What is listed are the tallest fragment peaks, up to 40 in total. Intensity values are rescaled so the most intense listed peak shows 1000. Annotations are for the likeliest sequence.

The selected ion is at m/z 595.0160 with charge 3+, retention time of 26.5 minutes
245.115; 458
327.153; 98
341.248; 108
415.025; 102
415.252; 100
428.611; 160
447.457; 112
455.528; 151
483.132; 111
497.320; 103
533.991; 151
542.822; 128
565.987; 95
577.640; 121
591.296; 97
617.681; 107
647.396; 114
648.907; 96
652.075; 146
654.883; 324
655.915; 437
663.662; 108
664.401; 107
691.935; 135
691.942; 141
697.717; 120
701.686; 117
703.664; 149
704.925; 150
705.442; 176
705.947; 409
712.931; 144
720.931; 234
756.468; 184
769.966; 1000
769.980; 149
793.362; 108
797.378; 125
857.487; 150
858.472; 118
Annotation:
- b14²⁺, 769.966
- y2, 245.115
- b12²⁺, 655.915
- b13²⁺, 705.442
- b8, 857.487
- b10²⁺, 542.822
- b12-NH3²⁺, 647.396
Likeliest peptide: TGRKDTVVKVLIVEPE
Confidence in the match: fairly high
Alternatives: n/a
Elemental formula: C79H139N21O25
Mass error: +0.6 ppm
Matched intensity: 34%
Observed mass: 1782.026 Da
Order not shown by the fragments: T1-V8, K9-V10, P15-E16

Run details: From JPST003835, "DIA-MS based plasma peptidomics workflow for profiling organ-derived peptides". The origin of the sample is Mus musculus. Experimental condition: material: liver; extract: endogenous peptide extract. Was there a digestion step? No, the peptides were measured without protease treatment. What were the spectra measured on? timsTOF HT.